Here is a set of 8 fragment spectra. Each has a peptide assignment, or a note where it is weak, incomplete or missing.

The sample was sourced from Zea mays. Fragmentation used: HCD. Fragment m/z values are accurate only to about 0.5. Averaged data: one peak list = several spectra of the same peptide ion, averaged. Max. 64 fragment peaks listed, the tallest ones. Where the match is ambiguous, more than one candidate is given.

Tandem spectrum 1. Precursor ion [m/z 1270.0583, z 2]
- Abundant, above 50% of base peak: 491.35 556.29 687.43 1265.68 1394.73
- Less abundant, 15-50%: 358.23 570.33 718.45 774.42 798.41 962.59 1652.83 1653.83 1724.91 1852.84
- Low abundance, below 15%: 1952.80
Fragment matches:
718.45	y6
962.59	y8
1265.68	y11
1394.73	y12
1652.83	y14
1852.84	y16
687.43	b6
570.33	b5-H2O
798.41	b7-H2O
1653.83	y14 M+1
Proposed peptide: LESEEVEAEEESSEDELDPFVK
How sure: 0.90
Molecular formula: C107H163N23O48
Residues the ladder does not order: L1-V6, E7-A8, S12-E14, D15-E16, L17-K22

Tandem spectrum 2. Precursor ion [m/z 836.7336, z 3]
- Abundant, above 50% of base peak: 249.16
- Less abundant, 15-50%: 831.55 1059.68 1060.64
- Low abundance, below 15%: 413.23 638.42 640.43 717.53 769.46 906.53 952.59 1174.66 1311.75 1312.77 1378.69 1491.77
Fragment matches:
831.55	y7
1059.68	y9
1174.66	y10
1311.75	y11
249.16	b2-NH3
638.42	b5-NH3
952.59	b8-NH3
1060.64	y9 M+1
1312.77	y11 M+1
Proposed peptide: QHYPEAGWVEHDPMEIIETVK
How sure: 0.60

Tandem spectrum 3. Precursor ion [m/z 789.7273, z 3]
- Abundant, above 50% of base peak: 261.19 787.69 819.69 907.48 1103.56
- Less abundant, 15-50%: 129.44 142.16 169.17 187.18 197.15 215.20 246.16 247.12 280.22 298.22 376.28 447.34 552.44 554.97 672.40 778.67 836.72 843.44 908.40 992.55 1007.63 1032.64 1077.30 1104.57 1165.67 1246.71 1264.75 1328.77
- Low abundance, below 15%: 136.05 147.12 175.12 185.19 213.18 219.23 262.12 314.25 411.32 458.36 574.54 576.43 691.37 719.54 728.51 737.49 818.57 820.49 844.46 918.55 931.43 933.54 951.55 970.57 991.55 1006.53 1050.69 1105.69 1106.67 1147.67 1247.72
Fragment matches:
147.12	y1
261.19	y2
376.28	y3
447.34	y4
576.43	y5
691.37	y6
907.48	y8
1006.53	y9
1103.56	y10
778.67	y14^2
1077.30	y20^2
215.20	b2
1165.67	b11
1264.75	b12
197.15	b2-H2O
298.22	b3-H2O
411.32	b4-H2O
1147.67	b11-H2O
574.54	b11-H2O^2
1246.71	b12-H2O
672.40	b13-H2O^2
187.18	a2
458.36	a5
1050.69	a10
552.44	y15^3 or y10^2
908.40	y8 M+1
1104.57	y10 M+1
1247.72	b12-H2O M+1
Proposed peptide: LTTIGNIVHESVPVSEDEAN[Deamidated]NK
How sure: 0.60
Alternatives: LTTIGNIVHESVPVSEDEANN[Deamidated]K (0.40)
The fragments leave the site open.

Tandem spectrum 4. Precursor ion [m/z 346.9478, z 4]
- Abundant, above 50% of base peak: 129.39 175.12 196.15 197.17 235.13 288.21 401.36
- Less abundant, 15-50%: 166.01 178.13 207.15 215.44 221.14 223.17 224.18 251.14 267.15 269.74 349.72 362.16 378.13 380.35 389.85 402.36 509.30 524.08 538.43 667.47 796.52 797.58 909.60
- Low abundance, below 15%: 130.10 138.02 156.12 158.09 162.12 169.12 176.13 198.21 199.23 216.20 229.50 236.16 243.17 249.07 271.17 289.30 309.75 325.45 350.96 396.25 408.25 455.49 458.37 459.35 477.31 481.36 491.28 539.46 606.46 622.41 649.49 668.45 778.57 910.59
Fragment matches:
175.12	y1
288.21	y2
401.36	y3
538.43	y4
269.74	y4^2
667.47	y5
223.17	y5^3
796.52	y6
909.60	y7
455.49	y7^2
524.08	y8^2
349.72	y8^3
649.49	y5-H2O
325.45	y5-H2O^2
458.37	b4-H2O
459.35	b4-NH3
402.36	y3 M+1
539.46	y4 M+1
668.45	y5 M+1
797.58	y6 M+1
910.59	y7 M+1
Proposed peptide: QIPHLEEHLLR
How sure: 0.99
Molecular formula: C62H101N19O17
Residues the ladder does not order: Q1-P3

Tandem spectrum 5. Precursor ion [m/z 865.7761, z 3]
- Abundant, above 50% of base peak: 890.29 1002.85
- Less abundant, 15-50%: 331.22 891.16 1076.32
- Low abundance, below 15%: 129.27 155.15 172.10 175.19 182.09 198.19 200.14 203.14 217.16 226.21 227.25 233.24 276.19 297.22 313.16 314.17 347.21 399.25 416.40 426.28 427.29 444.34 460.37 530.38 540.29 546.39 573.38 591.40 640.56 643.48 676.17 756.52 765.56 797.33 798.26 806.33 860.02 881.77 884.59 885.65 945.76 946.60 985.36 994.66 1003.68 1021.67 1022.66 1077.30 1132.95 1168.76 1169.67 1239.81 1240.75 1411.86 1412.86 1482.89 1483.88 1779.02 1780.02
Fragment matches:
175.19	y1
416.40	y4
530.38	y5
643.48	y6
756.52	y7
884.59	y8
1021.67	y9
1168.76	y10
1239.81	y11
1411.86	y13
1482.89	y14
890.29	y17^2
1002.85	y19^2
200.14	b2
331.22	b3
444.34	b4
591.40	b5
399.25	y4-NH3
881.77	y17-H2O^2
945.76	y18-H2O^2
182.09	b2-H2O
313.16	b3-H2O
314.17	b3-NH3
426.28	b4-H2O
427.29	b4-NH3
573.38	b5-H2O
172.10	a2
860.02	precursor-H2O^3
885.65	y8 M+1
1022.66	y9 M+1
1169.67	y10 M+1
1240.75	y11 M+1
1412.86	y13 M+1
1483.88	y14 M+1
Proposed peptide: QAMLFPQPAQ[Deamidated]AGDAFHQILNGLAR
How sure: 0.70
Alternatives: QAMLFPQ[Deamidated]PAQAGDAFHQILNGLAR (0.25)
The fragments leave the site open.

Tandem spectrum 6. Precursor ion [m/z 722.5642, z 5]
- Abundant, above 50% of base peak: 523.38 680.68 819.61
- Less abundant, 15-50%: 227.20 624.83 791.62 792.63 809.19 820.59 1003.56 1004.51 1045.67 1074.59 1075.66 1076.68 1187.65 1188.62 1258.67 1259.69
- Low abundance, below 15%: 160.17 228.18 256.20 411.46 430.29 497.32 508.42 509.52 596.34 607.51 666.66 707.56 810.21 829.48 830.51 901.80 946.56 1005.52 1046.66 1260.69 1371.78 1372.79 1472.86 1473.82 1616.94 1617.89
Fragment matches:
1003.56	y8
1074.59	y9
1187.65	y10
1258.67	y11
1371.78	y12
1472.86	y13
809.19	y15^2
901.80	y16^2
819.61	b7
1045.67	b9
523.38	b9^2
680.68	b11^2
624.83	y17-H2O^3
508.42	a4
820.59	b7 M+1
1004.51	y8 M+1
1046.66	b9 M+1
1075.66	y9 M+1
1188.62	y10 M+1
1259.69	y11 M+1
1372.79	y12 M+1
1473.82	y13 M+1
Proposed peptide: LREHLGIPEWQVFGGSWGSTLALAYSQEHPDK
How sure: 0.90
Molecular formula: C165H242N44O48
Residues the ladder does not order: L1-I7, P8-E9, W10-Q11, V12-S16, G18-S19, Y25-K32

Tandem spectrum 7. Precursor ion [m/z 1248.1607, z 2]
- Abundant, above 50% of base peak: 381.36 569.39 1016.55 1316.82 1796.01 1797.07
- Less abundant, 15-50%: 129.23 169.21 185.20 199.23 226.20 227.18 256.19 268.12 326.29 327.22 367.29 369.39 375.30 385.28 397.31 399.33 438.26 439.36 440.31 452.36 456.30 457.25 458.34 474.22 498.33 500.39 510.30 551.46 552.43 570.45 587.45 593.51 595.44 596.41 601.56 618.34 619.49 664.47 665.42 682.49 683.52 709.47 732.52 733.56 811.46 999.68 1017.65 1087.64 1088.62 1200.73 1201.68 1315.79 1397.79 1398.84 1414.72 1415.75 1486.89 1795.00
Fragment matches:
375.30	y3
618.34	y5
1316.82	y12
1415.75	y13
1486.89	y14
1796.01	y17
227.18	b2
457.25	b4
129.23	y1-H2O
999.68	y9-H2O
1397.79	y13-H2O
1398.84	y13-NH3
439.36	b4-H2O
510.30	b5-H2O
682.49	b7-H2O
199.23	a2
500.39	a5
601.56	a6 or y5-NH3
1797.07	y17 M+1
Proposed peptide: LIETATAPVLAVDIAGNIN[Deamidated]GWNNK
How sure: 0.65
Alternatives: LIETATAPVLAVDIAGN[Deamidated]INGWNNK (0.30)
The fragments leave the site open.

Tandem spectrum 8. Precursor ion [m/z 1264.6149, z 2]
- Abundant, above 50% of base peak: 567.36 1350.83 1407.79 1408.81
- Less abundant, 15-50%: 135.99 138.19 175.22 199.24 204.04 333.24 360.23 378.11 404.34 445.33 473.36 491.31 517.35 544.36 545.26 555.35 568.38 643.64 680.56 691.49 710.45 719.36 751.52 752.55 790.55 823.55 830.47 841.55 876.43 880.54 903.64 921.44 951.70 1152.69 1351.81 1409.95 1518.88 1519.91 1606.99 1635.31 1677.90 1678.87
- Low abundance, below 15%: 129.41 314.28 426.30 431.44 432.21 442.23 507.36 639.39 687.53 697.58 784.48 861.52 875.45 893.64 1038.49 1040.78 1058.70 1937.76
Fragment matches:
333.24	y3
404.34	y4
567.36	y5
680.56	y6
751.52	y7
880.54	y8
951.70	y9
1038.49	y10
1152.69	y12
1350.83	y14
1407.79	y15
1678.87	y18
491.31	b4
719.36	b6
921.44	b8
1518.88	y16-H2O
360.23	b3-H2O
473.36	b4-H2O
903.64	b8-H2O
691.49	a6
893.64	a8
568.38	y5 M+1
752.55	y7 M+1
1351.81	y14 M+1
1408.81	y15 M+1
1519.91	y16-H2O M+1
Proposed peptide: LYTLVEMAAQ[Deamidated]GPTGGSAEAIYAGEK
How sure: 0.99
Molecular formula: C111H174N26O39S
Residues the ladder does not order: L1-L4, V5-E6, A9-Q10, P12-T13, G23-K25